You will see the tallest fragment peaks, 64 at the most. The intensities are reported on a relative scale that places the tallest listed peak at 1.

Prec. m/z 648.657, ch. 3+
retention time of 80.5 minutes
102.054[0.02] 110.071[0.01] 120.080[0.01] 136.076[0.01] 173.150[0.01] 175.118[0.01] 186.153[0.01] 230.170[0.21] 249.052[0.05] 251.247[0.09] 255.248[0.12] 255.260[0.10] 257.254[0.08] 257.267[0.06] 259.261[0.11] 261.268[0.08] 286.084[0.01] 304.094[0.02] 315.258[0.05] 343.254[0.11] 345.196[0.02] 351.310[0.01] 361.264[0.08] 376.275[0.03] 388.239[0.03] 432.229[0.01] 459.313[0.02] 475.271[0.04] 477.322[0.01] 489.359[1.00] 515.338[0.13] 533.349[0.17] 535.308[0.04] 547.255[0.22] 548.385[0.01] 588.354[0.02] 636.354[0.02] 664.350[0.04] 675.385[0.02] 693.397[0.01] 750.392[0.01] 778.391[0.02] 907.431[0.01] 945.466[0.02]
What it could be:
1) (tmt)-SAFENENTESETK(tmt)	90%
Modifications: a TMT 6/10/11-plex tag on the N-terminus and a TMT 6/10/11-plex tag on K13
Molecular formula: C76[13C]8H132N18[15N]2O32
Theoretical neutral mass: 1942.9526 Da
Protein match: Reticulon-like protein (MGAL_10B026016, A0A8B6EAE0)
Neutral mass: 1942.949 Da
Peptide ends: one end was not made by the enzyme
Peaks accounted for: 376.275 y1 | 477.322 y2 | 693.397 y4 | 388.239 b2 | 535.308 b3 | 664.350 b4 | 778.391 b5 | 907.431 b6 | 459.313 y2-H2O | 588.354 y3-H2O | 675.385 y4-H2O | 636.354 a4 | 750.392 a5 | 102.054 Imm-E | 120.080 Imm-F | 230.170 tag ion

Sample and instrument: The sample under study is from Mytilus galloprovincialis. Experimental condition: material: oocytes; multiplexed conditions: seawater control, DMSO 1.5 M, ethylene glycol 1.5 M, each cryoprotectant with flash freezing or monitored slow freezing; fraction: 1. The sample was digested using trypsin. Which instrument? LTQ Orbitrap Elite.